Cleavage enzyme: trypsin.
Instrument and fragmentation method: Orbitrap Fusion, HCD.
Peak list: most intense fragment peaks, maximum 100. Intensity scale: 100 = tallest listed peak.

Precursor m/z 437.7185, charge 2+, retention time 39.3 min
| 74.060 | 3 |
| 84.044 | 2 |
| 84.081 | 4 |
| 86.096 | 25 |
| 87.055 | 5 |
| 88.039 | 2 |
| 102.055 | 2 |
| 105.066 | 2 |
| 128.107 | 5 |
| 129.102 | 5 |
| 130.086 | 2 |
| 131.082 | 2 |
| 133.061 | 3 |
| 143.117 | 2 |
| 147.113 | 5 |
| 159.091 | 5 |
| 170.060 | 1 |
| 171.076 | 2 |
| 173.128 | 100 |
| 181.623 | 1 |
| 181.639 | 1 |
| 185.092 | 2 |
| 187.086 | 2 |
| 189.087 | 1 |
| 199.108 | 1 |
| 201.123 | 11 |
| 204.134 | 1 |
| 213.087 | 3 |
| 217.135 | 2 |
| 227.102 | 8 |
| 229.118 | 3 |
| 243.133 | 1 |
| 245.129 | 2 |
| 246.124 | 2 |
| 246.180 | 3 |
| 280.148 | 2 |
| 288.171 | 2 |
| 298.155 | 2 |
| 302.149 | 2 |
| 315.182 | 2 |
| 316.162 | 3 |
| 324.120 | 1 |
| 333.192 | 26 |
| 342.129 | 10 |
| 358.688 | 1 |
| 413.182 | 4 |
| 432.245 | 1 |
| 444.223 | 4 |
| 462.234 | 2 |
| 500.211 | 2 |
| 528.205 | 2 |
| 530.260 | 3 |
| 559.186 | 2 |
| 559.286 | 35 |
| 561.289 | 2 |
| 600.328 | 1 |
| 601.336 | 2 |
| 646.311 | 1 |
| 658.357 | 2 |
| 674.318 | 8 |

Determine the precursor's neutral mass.
Using (m/z − 1.00728) × 2, the mass is 873.422 Da.

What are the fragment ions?
  84.044 imm. E-H2O
  84.081 imm. K-NH3
  86.096 imm. L/I
  88.039 imm. D
  102.055 imm. E
  129.102 y1-H2O
  130.086 y1-NH3
  147.113 y1
  159.091 imm. W
  173.128 a2
  185.092 internal DP-CO
  199.108 internal PE-CO
  201.123 b2
  213.087 internal DP
  227.102 internal PE
  229.118 internal ID
  280.148 y4++
  315.182 y2-H2O
  316.162 y2-NH3
  324.120 internal DPE-H2O
  333.192 y2
  342.129 internal DPE
  413.182 internal PEW
  444.223 y3-H2O
  462.234 y3
  528.205 internal DPEW
  559.286 y4
  674.318 y5

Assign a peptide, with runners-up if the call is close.
SIDPEWK
Match probability: 98%